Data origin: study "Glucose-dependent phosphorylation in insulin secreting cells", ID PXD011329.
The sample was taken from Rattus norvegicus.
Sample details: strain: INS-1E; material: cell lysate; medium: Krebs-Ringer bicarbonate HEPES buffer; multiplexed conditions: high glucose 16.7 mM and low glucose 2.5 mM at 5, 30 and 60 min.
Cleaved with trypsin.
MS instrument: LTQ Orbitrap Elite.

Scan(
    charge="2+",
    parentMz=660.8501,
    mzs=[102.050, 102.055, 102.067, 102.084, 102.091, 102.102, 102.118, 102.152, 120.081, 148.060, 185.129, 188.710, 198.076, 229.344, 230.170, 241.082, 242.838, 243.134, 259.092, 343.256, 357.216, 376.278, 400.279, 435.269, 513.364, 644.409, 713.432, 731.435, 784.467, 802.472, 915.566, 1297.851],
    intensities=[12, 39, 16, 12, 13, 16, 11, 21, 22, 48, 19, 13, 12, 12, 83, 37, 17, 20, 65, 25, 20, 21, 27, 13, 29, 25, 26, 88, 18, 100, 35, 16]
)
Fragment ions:
  102.06 imm(E)
  148.06 y1
  185.13 internal AL
  230.17 intact tag
  243.13 internal LE
  259.09 y2-18
  400.28 b2
  513.36 b3
  644.41 b4
  713.43 b5-18
  731.44 b5
  784.47 b6-18
  802.47 b6
  915.57 b7
Rank 1: (tmt)-GILMSALEEE (confidence 0.98)
Modified residues: a TMT 6/10/11-plex tag on the N-terminus; Theoretical neutral mass: 1319.6846 Da; Precursor error: +0.8 ppm; Intensity explained: 67%; Bond coverage: 7 of 9; Protein's organism: Rattus norvegicus; Stretches of unproven order: G1-I2